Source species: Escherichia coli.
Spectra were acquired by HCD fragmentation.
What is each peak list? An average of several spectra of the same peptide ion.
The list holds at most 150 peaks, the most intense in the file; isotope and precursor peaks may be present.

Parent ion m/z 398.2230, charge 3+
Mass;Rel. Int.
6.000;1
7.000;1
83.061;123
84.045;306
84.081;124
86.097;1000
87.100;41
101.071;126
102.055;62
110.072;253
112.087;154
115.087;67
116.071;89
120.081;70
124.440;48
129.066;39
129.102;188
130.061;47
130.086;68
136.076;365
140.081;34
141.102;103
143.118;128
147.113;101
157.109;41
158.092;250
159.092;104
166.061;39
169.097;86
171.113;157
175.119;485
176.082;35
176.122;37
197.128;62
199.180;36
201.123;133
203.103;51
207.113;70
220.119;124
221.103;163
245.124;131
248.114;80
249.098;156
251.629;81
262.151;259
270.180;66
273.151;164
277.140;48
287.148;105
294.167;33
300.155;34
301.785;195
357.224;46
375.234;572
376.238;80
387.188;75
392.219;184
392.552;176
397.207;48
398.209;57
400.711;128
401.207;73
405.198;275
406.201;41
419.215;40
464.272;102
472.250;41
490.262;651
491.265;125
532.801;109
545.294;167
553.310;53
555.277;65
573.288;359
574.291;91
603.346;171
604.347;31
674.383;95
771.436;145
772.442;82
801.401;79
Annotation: 86.097 is immonium L/I; 490.262 is y(4); 375.234 is y(3); 175.119 is y(1); 573.288 is b(5)-NH3; 84.045 is immonium Q-NH3; 405.198 is b(3)-NH3; 262.151 is y(2); 110.072 is immonium H; 158.092 is y(1)-NH3; 392.219 is precursor-H2O^3; 392.552 is precursor-H2O^3+i; 603.346 is y(5); 249.098 is b(2)-NH3; 112.087 is immonium R-NH3; 771.436 is y(7); 201.123 is int LS; 245.124 is y(2)-NH3; 400.711 is b(7)-H2O^2; 101.071 is a(1); 491.265 is y(4)+i; 532.801 is y(9)^2; 287.148 is b(5)-NH3^2; 141.102 is int PA-CO; 464.272 is y(8)^2; 674.383 is y(6); 574.291 is b(5)-NH3+i; 169.097 is int PA; 772.442 is y(7)+i; 251.629 is b(4)-NH3^2; 248.114 is b(2)-H2O; 376.238 is y(3)+i; 801.401 is b(7)-NH3; 401.207 is b(7)-NH3^2; 203.103 is b(3)-NH3^2; 397.207 is int PALD; 357.224 is y(3)-H2O; 406.201 is b(3)-NH3+i; 472.250 is y(4)-H2O; 157.109 is y(1)-H2O; 87.100 is immonium L/I+i; 176.122 is y(1)+i; 300.155 is int ALD; 294.167 is int HR; 604.347 is y(5)+i
Proposed sequence: QHRPALDLSR
Probability: 99%
Mods: none
Explained intensity: 70%
Bonds covered: 9 of 9